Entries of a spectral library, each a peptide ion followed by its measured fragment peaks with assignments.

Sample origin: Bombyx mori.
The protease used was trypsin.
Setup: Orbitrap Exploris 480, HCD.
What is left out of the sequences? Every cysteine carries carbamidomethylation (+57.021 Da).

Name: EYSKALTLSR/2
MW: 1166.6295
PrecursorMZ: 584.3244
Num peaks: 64
129.103 77
130.087 5
136.076 18 immonium Y
147.113 6
155.118 3
158.093 4 y1-NH3
171.113 2
175.119 16 y1
181.062 2
181.098 7
191.082 2
198.124 8 internal SK-H2O
199.108 3
202.087 2
209.092 4
216.135 33 internal SK
219.116 2
220.098 2
245.125 4 y2-NH3
247.108 16
251.103 2 internal YS
262.087 3
262.152 7 y2
265.119 51 a2
269.161 3 internal SKA-H2O
275.104 7 b2-H2O
286.177 2 internal ALT
287.173 3 internal SKA
293.114 9 b2
339.203 2
356.129 3
358.210 2 y3-NH3
362.135 5 b3-H2O
375.236 7 y3
384.723 3
386.241 2 y7-NH3(2+)
394.754 9 y7(2+)
429.267 2 y8-H2O(2+)
438.270 12 y8(2+)
472.216 2
476.284 28 y4
519.803 7 y9(2+)
543.258 6
561.268 11 b5-H2O
566.316 4
575.319 27 prec-H2O(2+)
579.279 5 b5
589.369 49 y5
640.867 6
642.395 3 y6-H2O
660.406 100 y6
698.377 2
715.866 2
730.368 4
762.903 3
768.439 3
779.894 2
788.501 25 y7
794.400 2
857.526 4 y8-H2O
875.534 53 y8
907.468 2
938.545 2
1038.591 2 y9
Certainty: 0.99

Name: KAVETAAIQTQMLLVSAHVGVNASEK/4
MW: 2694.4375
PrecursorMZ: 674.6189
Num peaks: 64
185.165 6
199.181 13
212.103 7
217.138 9
218.060 7
221.129 9
226.156 16
227.178 7
229.141 8
230.114 15
244.166 100
245.133 9
250.120 9
262.119 9
291.656 6
333.172 11
342.177 11 internal GVNA
343.236 7
363.185 9 y3
386.179 28
428.253 14 b4
475.271 10 y14(3+)
495.247 9
499.263 19
548.266 7 y5
549.782 8 y11(2+)
556.286 7
562.793 19
582.304 20
599.318 10 y12(2+)
600.321 26
607.299 11
653.364 6 b7-H2O
655.859 14 y13(2+)
657.336 18
671.375 50 b7
683.350 27
701.360 43
704.361 23 y7
706.372 29
712.400 13 y14(2+)
713.420 10
724.422 6
777.924 12 y15(2+)
784.457 25 b8
803.427 18 y8
820.437 9
848.430 16
876.490 7
892.478 9 y17(2+)
912.522 8 b9
926.481 9
940.488 13 y9
949.530 31
962.471 29
1011.521 8 y10
1027.522 8
1098.556 24 y11
1124.582 11 b11-NH3
1166.529 10
1197.630 14 y12
1310.737 7
1326.555 7
1327.580 7
Certainty: 0.99